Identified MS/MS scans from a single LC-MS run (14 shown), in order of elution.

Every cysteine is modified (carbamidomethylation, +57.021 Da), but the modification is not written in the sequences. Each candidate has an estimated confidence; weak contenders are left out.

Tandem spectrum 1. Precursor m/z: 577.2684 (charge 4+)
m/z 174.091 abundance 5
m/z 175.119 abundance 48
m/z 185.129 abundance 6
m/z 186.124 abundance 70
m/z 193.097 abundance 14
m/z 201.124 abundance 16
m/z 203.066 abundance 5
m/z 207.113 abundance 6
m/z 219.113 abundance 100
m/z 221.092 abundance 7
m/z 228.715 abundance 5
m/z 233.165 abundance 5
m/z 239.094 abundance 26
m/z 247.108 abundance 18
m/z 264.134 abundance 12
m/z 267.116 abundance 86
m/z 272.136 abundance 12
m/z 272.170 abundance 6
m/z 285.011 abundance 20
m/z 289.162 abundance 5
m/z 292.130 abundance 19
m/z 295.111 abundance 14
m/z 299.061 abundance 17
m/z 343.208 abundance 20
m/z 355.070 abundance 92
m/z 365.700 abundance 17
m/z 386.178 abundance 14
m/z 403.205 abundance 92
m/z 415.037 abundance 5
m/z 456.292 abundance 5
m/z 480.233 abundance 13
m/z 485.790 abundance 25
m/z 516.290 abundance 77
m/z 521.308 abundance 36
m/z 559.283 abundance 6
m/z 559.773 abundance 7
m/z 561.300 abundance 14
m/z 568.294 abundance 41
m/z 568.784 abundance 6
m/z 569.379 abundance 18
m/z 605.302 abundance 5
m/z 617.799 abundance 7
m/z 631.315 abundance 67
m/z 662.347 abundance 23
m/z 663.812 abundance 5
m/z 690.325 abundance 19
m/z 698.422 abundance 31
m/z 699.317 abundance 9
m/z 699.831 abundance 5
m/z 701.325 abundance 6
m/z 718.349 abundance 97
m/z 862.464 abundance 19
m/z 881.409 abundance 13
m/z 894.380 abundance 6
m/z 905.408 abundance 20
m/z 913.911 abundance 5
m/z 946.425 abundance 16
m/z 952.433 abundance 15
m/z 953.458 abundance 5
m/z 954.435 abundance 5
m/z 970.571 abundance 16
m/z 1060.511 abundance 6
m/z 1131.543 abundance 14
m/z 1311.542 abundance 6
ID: YMGKPDENKAGYAYSDINNR
Confidence: firm
Share of listed intensity explained: 48%
Source protein: Xaa-pro dipeptidyl-peptidase (CCNA_02237, A0A0H3CBJ5)
Protein positions: 643-662
Taxon: Caulobacter vibrioides
Observed mass: 2305.044 Da
Peaks accounted for: 175.119 (y1), 186.124 (GK internal), 193.097 (GY-CO internal), 203.066 (SD internal), 221.092 (GY internal), 267.116 (a2), 272.136 (y2-NH3), 289.162 (y2), 292.130 (AGY internal), 295.111 (b2), 386.178 (y3-NH3), 403.205 (y3), 480.233 (b4), 516.290 (y4), 631.315 (y5), 701.325 (y6-NH3), 718.349 (y6), 881.409 (y7), 905.408 (y16-NH3++), 913.911 (y16++)

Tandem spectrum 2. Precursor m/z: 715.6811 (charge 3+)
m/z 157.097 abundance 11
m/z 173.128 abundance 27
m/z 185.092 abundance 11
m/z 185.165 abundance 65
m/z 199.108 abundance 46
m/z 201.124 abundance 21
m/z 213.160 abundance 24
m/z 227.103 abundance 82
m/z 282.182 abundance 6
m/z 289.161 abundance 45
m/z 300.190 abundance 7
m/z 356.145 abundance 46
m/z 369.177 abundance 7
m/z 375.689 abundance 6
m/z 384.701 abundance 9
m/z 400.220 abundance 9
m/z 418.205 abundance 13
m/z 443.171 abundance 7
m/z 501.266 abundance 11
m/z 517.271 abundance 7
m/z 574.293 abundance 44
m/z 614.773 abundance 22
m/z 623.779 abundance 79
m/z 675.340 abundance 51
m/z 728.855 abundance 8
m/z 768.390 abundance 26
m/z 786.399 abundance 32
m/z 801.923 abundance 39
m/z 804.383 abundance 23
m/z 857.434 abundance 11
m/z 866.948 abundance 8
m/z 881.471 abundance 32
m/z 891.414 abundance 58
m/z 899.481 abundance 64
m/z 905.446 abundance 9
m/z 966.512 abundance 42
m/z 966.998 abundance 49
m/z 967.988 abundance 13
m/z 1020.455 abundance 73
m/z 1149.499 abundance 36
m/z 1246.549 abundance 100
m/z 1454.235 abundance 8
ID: SPSKTPSTIPEESETGVEGGR
Confidence: firm
Share of listed intensity explained: 72%
Source protein: LacI-family transcriptional regulator (CCNA_01556, A0A0H3C7Q7)
Protein positions: 2-22
Taxon: Caulobacter vibrioides
Observed mass: 2144.021 Da
Peaks accounted for: 157.097 (a2), 185.092 (b2), 199.108 (TP internal), 227.103 (PE internal), 289.161 (y3), 356.145 (PEE internal), 384.701 (b8-H2O++), 400.220 (b4), 418.205 (y4), 501.266 (b5), 517.271 (y5), 574.293 (y6), 614.773 (y12-H2O++), 623.779 (y12++), 675.340 (y7), 768.390 (b8-H2O), 786.399 (b8), 804.383 (y8), 881.471 (b9-H2O), 891.414 (y9), 899.481 (b9), 1020.455 (y10), 1149.499 (y11), 1246.549 (y12)

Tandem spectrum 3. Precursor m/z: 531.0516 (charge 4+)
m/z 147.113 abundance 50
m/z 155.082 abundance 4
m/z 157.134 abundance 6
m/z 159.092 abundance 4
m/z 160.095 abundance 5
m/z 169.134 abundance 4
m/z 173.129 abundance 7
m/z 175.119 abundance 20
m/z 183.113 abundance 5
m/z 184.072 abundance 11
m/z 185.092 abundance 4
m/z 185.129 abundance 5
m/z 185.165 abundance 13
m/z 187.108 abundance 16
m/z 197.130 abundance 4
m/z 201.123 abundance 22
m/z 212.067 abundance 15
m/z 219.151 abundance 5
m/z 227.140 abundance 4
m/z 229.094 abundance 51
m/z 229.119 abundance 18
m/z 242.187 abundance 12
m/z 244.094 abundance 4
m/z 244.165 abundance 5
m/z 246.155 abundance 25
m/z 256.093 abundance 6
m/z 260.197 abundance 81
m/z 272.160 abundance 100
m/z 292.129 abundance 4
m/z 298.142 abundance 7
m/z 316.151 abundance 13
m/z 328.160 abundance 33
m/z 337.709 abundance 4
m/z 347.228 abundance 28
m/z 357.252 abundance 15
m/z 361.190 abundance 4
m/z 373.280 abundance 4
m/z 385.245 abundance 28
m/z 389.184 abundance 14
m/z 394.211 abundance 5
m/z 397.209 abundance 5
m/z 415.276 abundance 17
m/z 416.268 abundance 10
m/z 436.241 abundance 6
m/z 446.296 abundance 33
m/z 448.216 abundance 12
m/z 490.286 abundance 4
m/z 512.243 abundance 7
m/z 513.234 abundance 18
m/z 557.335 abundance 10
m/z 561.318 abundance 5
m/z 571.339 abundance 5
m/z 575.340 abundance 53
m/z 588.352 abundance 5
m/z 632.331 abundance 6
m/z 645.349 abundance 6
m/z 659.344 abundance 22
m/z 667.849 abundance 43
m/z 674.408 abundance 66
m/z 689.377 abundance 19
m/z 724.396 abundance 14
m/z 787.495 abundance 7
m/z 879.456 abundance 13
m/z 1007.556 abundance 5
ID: NNVKPHKQPGYAIVEVSLK
Confidence: firm
Share of listed intensity explained: 66%
Source protein: Sulfite reductase, beta subunit (cysI, A0A0H3C5T3)
Protein positions: 324-342
Taxon: Caulobacter vibrioides
Observed mass: 2120.177 Da
Peaks accounted for: 147.113 (y1), 155.082 (PG internal), 157.134 (AI-CO internal), 173.129 (SL-CO internal), 183.113 (SL-H2O internal), 185.129 (AI internal), 187.108 (VS internal), 201.123 (SL internal), 212.067 (b2-NH3), 229.094 (b2), 229.119 (VE internal), 242.187 (y2-H2O), 260.197 (y2), 292.129 (GYA internal), 298.142 (EVS-H2O internal), 316.151 (EVS internal), 328.160 (b3), 337.709 (y6++), 347.228 (y3), 385.245 (y7-H2O++), 389.184 (PGYA internal), 446.296 (y4), 557.335 (y5-H2O), 575.340 (y5), 632.331 (b11++), 645.349 (PHKQPG internal), 659.344 (b12-NH3++), 667.849 (b12++), 674.408 (y6), 724.396 (b13++), 787.495 (y7), 879.456 (b16-NH3++)

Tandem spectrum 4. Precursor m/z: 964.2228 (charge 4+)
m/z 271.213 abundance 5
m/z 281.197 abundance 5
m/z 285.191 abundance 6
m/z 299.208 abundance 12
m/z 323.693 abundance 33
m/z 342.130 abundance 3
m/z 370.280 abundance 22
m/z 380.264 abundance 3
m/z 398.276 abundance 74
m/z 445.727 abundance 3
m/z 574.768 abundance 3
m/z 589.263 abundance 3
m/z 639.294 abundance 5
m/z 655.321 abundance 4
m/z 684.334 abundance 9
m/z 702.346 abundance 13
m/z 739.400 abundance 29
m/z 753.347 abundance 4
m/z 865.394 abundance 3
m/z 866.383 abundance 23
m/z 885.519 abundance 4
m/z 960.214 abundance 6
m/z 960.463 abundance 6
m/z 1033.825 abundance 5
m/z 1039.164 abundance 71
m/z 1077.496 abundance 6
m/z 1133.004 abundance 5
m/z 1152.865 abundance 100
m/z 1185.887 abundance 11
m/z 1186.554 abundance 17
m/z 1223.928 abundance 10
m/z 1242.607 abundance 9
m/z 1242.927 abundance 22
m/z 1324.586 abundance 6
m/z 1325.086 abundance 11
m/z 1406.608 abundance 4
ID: KGIVPEDPTLRPASEAGQFEPEVEEEEEDFRAPR
Confidence: good
Share of listed intensity explained: 80%
Source protein: Conserved hypothetical cytosolic protein (CCNA_03401, A0A0H3CET9)
Protein positions: 182-215
Taxon: Caulobacter vibrioides
Observed mass: 3852.862 Da
Peaks accounted for: 271.213 (a3), 281.197 (b3-H2O), 299.208 (b3), 323.693 (y5++), 342.130 (PED internal), 370.280 (a4), 380.264 (b4-H2O), 398.276 (b4), 445.727 (y7++), 574.768 (y9++), 639.294 (y10++), 739.400 (b7), 753.347 (y12++), 866.383 (y14++), 1039.164 (y27+++), 1077.496 (y28+++), 1152.865 (y30+++), 1185.887 (y31+++), 1242.607 (y33+++), 1324.586 (y23++), 1325.086 (y23++ isotope), 1406.608 (y11)

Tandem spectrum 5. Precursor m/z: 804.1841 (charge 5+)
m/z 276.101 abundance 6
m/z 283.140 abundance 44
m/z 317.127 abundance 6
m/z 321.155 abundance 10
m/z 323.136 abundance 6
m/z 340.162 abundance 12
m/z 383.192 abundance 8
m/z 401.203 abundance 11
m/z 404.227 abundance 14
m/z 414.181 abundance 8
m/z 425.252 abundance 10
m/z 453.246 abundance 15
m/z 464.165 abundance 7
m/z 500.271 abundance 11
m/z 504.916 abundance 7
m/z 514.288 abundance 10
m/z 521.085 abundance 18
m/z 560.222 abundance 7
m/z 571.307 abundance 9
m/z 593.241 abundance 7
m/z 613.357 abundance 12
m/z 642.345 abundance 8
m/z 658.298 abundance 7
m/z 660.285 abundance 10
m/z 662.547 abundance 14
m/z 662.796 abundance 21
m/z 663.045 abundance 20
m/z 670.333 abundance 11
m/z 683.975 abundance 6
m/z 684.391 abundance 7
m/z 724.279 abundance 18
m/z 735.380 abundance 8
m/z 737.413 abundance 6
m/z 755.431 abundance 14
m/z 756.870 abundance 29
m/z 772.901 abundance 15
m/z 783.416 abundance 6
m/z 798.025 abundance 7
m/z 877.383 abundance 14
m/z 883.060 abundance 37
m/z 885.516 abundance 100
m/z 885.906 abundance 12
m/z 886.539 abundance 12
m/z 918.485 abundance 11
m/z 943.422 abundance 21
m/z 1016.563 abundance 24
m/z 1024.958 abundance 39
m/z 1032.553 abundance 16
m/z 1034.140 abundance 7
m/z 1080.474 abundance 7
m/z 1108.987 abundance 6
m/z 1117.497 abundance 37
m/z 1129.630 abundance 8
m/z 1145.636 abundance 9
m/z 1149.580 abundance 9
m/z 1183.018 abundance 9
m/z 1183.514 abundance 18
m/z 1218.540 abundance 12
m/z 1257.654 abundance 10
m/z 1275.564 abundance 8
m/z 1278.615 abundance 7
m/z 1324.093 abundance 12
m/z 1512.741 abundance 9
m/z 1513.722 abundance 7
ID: IADTLVAAYPNAGLPNAMGQYDEEPHETGHALHEWAK
Confidence: firm
Share of listed intensity explained: 53%
Source protein: Methionine synthase (CCNA_02222, A0A0H3CBH9)
Protein positions: 271-307
Taxon: Caulobacter vibrioides
Observed mass: 4015.884 Da
Peaks accounted for: 283.140 (PNA internal), 317.127 (NAM internal), 340.162 (PNAG internal), 383.192 (b4-H2O), 401.203 (b4), 404.227 (y3), 414.181 (PNAM internal), 453.246 (PNAGL internal), 504.916 (y13+++), 514.288 (b5), 613.357 (b6), 670.333 (y5), 684.391 (b7), 737.413 (b8-H2O), 755.431 (b8), 756.870 (y13++), 783.416 (y6), 883.060 (y23+++), 885.906 (y15++), 918.485 (b9), 943.422 (y16++), 1024.958 (y17++), 1080.474 (y18-NH3++), 1108.987 (y19-NH3++), 1117.497 (y19++), 1149.580 (y10), 1183.018 (y20++), 1183.514 (y20++ isotope), 1218.540 (y21++), 1257.654 (b13), 1275.564 (y22++), 1278.615 (y11), 1324.093 (y23++), 1512.741 (y13)
Probable co-eluting peptide: GM(ox)MQLM(ox)PATASLVAR, charge 2, m/z 804.90; its peaks: 464.165 (b4), 724.279 (b6), 885.516 (y9), 1032.553 (y10), 1145.636 (y11)

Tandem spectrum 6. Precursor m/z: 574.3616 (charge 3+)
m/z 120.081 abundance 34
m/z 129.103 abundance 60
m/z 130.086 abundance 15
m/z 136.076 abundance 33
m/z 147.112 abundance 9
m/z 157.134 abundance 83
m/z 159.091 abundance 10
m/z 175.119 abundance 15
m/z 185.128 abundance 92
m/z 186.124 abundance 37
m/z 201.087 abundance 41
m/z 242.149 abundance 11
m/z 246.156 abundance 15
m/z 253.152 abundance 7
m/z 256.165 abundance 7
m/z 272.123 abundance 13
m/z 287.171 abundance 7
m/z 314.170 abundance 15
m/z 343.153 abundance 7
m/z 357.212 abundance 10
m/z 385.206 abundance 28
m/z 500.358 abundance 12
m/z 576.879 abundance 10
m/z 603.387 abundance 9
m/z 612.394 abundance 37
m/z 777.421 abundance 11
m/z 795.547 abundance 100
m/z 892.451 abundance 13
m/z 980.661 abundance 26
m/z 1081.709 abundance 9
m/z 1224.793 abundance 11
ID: LAEAIAATGKPVVVLLR
Confidence: firm
Share of listed intensity explained: 70%
Source protein: beta-glucosidase (CCNA_01162, A0A0H3C5R6)
Protein positions: 530-546
Taxon: Caulobacter vibrioides
Observed mass: 1720.063 Da
Peaks accounted for: 157.134 (a2), 175.119 (y1), 185.128 (b2), 186.124 (GK internal), 201.087 (AE internal), 256.165 (AIA internal), 272.123 (AEA internal), 287.171 (TGK internal), 314.170 (b3), 357.212 (a4), 385.206 (b4), 500.358 (y4), 576.879 (y11++), 603.387 (y12-H2O++), 612.394 (y12++), 795.547 (y7), 980.661 (y9), 1081.709 (y10)

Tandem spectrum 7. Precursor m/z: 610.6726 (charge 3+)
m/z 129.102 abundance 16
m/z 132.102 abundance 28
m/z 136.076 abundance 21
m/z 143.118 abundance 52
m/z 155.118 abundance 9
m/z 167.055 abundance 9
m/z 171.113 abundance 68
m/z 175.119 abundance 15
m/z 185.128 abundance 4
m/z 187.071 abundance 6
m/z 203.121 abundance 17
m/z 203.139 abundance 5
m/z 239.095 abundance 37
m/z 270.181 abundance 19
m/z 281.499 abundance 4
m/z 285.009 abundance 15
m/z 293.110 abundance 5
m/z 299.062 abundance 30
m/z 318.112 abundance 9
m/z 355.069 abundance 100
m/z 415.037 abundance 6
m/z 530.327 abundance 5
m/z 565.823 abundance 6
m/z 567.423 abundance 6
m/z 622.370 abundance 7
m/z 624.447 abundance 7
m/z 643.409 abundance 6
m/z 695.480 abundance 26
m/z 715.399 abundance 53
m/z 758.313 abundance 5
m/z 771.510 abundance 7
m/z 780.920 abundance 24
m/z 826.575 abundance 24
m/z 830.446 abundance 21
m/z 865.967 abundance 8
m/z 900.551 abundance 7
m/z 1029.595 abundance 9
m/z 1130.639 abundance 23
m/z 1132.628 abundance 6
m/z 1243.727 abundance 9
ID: VAVMGELTEEKLELLR
Confidence: firm
Share of listed intensity explained: 48%
Source protein: Dual-specificity RNA pseudouridine synthase RluF (CCNA_00898, A0A0H3C4W2)
Protein positions: 159-174
Taxon: Caulobacter vibrioides
Observed mass: 1828.996 Da
Peaks accounted for: 143.118 (a2), 171.113 (b2), 175.119 (y1), 187.071 (GE internal), 270.181 (b3), 318.112 (MGE internal), 530.327 (y4), 565.823 (y9++), 622.370 (y10++), 643.409 (y5), 715.399 (y12++), 771.510 (y6), 780.920 (y13++), 830.446 (y14++), 865.967 (y15++), 900.551 (y7), 1029.595 (y8), 1130.639 (y9), 1243.727 (y10)

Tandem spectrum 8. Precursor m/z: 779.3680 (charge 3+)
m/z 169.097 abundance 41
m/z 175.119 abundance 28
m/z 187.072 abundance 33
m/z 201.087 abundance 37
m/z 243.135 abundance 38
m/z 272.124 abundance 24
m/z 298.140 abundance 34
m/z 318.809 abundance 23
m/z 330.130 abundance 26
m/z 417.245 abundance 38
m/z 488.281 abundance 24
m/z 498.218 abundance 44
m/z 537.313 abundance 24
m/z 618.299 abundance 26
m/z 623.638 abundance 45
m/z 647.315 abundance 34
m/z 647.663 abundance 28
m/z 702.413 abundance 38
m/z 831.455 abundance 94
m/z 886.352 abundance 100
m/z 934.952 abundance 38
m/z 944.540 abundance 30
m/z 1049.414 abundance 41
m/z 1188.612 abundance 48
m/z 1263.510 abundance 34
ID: RYYGGCEYVDEIETIAIER
Confidence: firm
Share of listed intensity explained: 53%
Source protein: Serine hydroxymethyltransferase (glyA, Q9A8J6)
Protein positions: 70-88
Taxon: Caulobacter vibrioides
Observed mass: 2335.082 Da
Peaks accounted for: 175.119 (y1), 243.135 (EI internal), 417.245 (y3), 488.281 (y4), 702.413 (y6), 831.455 (y7), 886.352 (b7), 944.540 (y8), 1049.414 (b8), 1188.612 (y10), 1263.510 (b10)

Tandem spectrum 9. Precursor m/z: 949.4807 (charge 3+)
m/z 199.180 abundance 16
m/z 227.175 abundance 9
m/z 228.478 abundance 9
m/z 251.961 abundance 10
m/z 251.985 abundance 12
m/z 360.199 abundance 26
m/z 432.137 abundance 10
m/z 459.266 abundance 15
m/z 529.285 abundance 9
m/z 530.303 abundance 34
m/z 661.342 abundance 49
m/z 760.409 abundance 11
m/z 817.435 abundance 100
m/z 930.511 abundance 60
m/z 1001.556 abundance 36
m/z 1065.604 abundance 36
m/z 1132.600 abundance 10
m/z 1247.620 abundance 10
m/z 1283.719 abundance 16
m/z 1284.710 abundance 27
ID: LLGGADRPTAIFASNDDMALGVMAVANR
Confidence: good
Share of listed intensity explained: 87%
Source protein: LacI-family transcriptional regulator (CCNA_02132, A0A0H3C9V7)
Protein positions: 235-262
Taxon: Caulobacter vibrioides
Observed mass: 2845.420 Da
Peaks accounted for: 199.180 (a2), 227.175 (b2), 360.199 (y3), 432.137 (SNDD internal), 459.266 (y4), 530.303 (y5), 661.342 (y6), 760.409 (y7), 817.435 (y8), 930.511 (y9), 1001.556 (y10), 1065.604 (b11), 1132.600 (y11), 1247.620 (y12), 1283.719 (b13)

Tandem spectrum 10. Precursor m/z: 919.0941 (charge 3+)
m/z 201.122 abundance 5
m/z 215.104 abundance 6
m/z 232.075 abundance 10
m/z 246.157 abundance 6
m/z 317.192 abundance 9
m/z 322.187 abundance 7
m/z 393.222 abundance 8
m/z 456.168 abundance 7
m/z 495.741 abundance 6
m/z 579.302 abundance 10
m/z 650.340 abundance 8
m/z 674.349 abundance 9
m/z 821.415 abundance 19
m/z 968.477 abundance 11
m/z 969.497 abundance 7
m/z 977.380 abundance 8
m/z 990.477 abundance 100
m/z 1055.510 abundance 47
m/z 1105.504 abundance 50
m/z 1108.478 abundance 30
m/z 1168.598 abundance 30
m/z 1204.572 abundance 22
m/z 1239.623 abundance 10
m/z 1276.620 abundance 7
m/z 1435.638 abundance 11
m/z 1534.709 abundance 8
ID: ISLASGGDDYEIVCAVDPNEAWAFR
Confidence: good
Share of listed intensity explained: 64%
Source protein: Thiamine-monophosphate kinase (thiL, Q9A8J2)
Protein positions: 287-311
Taxon: Caulobacter vibrioides
Observed mass: 2754.260 Da
Peaks accounted for: 201.122 (b2), 215.104 (VD internal), 232.075 (CA internal), 322.187 (y2), 393.222 (y3), 456.168 (DPNE internal), 495.741 (y8++), 579.302 (y4), 650.340 (y5), 990.477 (y8), 1105.504 (y9), 1108.478 (b11), 1204.572 (y10), 1435.638 (y12), 1534.709 (y13)

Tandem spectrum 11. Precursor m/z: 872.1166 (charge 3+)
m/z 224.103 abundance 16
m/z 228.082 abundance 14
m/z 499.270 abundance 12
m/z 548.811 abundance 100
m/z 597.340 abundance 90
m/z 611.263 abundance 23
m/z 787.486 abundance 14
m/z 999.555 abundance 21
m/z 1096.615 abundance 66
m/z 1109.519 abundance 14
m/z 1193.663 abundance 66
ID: AAGIWPDAPTEPGSAPPPDLSWILR
Confidence: good
Share of listed intensity explained: 93%
Source protein: ADP-heptose--LPS heptosyltransferase (CCNA_01103, A0A0H3C7B3)
Protein positions: 140-164
Taxon: Caulobacter vibrioides
Observed mass: 2613.328 Da
Peaks accounted for: 499.270 (b5), 548.811 (y9++), 597.340 (y10++), 611.263 (PDAPTE internal), 787.486 (y6), 999.555 (y8), 1096.615 (y9), 1109.519 (b11), 1193.663 (y10)

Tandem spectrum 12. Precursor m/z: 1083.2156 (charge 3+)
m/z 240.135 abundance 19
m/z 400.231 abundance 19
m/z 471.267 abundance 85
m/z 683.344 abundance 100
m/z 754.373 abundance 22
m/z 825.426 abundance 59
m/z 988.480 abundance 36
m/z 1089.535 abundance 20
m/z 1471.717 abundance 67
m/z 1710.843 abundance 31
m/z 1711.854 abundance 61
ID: EVDAAAALNALADALGAPAAGPVETYAAPDAPAGR
Confidence: good
Share of listed intensity explained: 100%
Source protein: Acetolactate synthase (CCNA_00397, A0A0H3C5S6)
Protein positions: 300-334
Taxon: Caulobacter vibrioides
Observed mass: 3246.625 Da
Peaks accounted for: 240.135 (APA internal), 400.231 (y4), 471.267 (y5), 683.344 (y7), 754.373 (y8), 825.426 (y9), 988.480 (y10), 1089.535 (y11), 1471.717 (y15), 1710.843 (y18), 1711.854 (y18 isotope)

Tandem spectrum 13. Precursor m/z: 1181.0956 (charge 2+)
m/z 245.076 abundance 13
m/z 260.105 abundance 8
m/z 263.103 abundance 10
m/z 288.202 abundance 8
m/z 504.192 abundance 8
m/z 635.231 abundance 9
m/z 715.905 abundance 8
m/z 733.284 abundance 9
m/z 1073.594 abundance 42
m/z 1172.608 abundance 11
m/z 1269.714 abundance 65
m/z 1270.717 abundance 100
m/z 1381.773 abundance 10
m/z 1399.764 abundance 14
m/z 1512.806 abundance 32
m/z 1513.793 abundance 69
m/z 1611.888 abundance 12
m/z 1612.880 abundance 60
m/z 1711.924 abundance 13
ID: QMFDEVVNEPVPDEFLAILR
Confidence: good
Share of listed intensity explained: 54%
Source protein: Anti-sigma factor NepR (nepR, A0A0H3CFC9)
Protein positions: 33-52
Taxon: Caulobacter vibrioides
Observed mass: 2360.177 Da
Peaks accounted for: 260.105 (b2), 288.202 (y2), 504.192 (b4-H2O), 733.284 (b6-NH3), 1073.594 (y9), 1269.714 (y11), 1270.717 (y11 isotope), 1512.806 (y13)

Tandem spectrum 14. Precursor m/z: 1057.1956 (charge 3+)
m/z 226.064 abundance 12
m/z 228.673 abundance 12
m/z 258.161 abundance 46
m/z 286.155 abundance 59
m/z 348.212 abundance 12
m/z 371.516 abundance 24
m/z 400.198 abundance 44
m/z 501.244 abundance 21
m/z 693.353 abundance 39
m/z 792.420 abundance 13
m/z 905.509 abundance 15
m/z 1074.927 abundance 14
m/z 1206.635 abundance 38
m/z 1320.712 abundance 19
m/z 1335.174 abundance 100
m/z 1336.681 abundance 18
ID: VWNTPGFGAAETDYLDLLSDVLVSDKTSR
Confidence: good
Share of listed intensity explained: 77%
Source protein: M16 family peptidase (CCNA_02661, A0A0H3CB39)
Protein positions: 306-334
Taxon: Caulobacter vibrioides
Observed mass: 3168.565 Da
Peaks accounted for: 258.161 (a2), 286.155 (b2), 400.198 (b3), 501.244 (b4), 693.353 (y6), 792.420 (y7), 905.509 (y8), 1206.635 (y11), 1335.174 (y25++)

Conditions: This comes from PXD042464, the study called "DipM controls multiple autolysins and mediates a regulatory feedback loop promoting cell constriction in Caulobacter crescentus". The sample originates from Caulobacter vibrioides. The digestion used trypsin. For these measurements the instrument was Q Exactive Plus and fragmentation was done by HCD.